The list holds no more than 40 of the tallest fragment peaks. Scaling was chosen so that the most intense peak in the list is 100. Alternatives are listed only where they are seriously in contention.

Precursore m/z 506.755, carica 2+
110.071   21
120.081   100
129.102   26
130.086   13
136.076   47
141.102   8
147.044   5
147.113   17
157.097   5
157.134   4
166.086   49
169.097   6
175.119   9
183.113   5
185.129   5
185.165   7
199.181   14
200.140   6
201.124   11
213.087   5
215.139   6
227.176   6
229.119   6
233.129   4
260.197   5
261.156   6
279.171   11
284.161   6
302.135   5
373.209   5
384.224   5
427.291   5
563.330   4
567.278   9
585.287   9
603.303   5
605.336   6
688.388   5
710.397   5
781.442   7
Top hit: TSLAETMLF
Reliability: 99%
Mods: none | Elemental formula: C45H73N9O15S | Matched intensity: 39% | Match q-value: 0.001 | Organism: Dehalobacter restrictus | Cleavage: one end was not made by the enzyme | Order taken from the database: T1-A4, E5-T6
Explained peaks: 120.081 = imm(F) | 166.086 = y1+ | 279.171 = y2+ | 585.287 = b6-H2O+ | 284.161 = b3-H2O+ | 302.135 = int(AET) | 373.209 = b4+ | 603.303 = b6+

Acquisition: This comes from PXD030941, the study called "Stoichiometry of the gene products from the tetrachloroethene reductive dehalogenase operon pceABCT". The sample material stems from Dehalobacter restrictus. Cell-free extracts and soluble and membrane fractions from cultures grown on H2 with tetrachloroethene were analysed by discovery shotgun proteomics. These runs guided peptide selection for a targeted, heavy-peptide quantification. Cleaved with trypsin. The peptide ions were fragmented by HCD; the mass spectrometer was Orbitrap Exploris 480.